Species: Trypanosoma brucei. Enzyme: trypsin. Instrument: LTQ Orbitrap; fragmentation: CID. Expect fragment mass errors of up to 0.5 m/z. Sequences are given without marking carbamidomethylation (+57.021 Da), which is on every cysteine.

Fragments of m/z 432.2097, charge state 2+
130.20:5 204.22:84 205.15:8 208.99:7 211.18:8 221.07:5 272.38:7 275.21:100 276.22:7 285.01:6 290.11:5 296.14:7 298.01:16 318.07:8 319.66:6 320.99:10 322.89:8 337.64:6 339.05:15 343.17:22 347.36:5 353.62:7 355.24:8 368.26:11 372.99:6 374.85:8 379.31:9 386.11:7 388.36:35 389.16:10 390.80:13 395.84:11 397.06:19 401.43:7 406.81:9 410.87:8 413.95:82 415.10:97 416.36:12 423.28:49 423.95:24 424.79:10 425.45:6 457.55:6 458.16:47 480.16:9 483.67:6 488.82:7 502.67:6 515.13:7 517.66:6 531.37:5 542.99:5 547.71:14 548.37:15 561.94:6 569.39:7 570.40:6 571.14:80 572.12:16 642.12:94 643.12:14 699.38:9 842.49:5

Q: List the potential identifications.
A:
1) EWCLAGK [95%]

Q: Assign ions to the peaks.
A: {"204.22": "y2 +GK", "275.21": "y3 +A", "388.36": "y4 +L", "548.37": "y5 +C", "130.20": "y1-17", "531.37": "y5-17", "298.01": "b2-18", "458.16": "b3-18", "699.38": "b6-18", "423.28": "p-18^2", "389.16": "y4 isotope"}